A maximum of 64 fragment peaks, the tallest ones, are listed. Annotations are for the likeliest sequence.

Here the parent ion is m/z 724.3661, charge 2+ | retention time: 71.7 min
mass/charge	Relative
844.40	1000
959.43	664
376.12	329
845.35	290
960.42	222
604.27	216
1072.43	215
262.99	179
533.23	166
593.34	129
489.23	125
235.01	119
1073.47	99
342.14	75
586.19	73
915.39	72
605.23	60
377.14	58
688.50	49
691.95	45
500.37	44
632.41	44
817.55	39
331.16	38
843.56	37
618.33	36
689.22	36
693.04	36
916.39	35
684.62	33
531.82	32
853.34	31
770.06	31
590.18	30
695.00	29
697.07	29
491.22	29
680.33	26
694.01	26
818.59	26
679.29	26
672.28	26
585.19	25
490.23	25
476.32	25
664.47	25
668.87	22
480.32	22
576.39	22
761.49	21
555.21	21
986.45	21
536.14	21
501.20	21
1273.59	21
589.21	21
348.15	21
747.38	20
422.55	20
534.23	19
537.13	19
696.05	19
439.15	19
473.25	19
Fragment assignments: 235.01: a2, 262.99: b2, 348.15: a3, 376.12: b3, 377.14: b3 isotope, 476.32: y4, 480.32: y9++, 489.23: b4, 490.23: b4 isotope, 533.23: y5, 534.23: y5 isotope, 586.19: b5-H2O, 593.34: y11++, 604.27: b5, 605.23: b5 isotope, 632.41: y6, 747.38: y7, 844.40: y8, 845.35: y8 isotope, 915.39: b8, 916.39: b8 isotope, 959.43: y9, 960.42: y9 isotope, 1072.43: y10, 1073.47: y10 isotope, 1273.59: b12
ID: DFLLDPDVGGMLR
Match probability: 99%
Elemental formula: C64H102N16O20S; Intensity explained: 79%; Protein match: CCR4-NOT transcription complex subunit 1 (TCDM_05609, V5BDS3); Species: Trypanosoma cruzi; Order not shown by the fragments: D1-F2, G10-L12

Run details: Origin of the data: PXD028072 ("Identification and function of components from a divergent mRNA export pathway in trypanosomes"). The biological material was derived from Trypanosoma cruzi Dm28c. Affinity-purified proteins were run into 4–12% NuPAGE gel, silver-stained, excised and digested in-gel with trypsin; peptides were analysed by nano LC-MS/MS on C18 with an Orbitrap (data-dependent CID). Sample conditions: strain: Dm28c; treatment: pull-down bait TcSub2. The protease used was trypsin. Instrument used: LTQ Orbitrap XL ETD. Fragment m/z values are accurate only to about 0.5.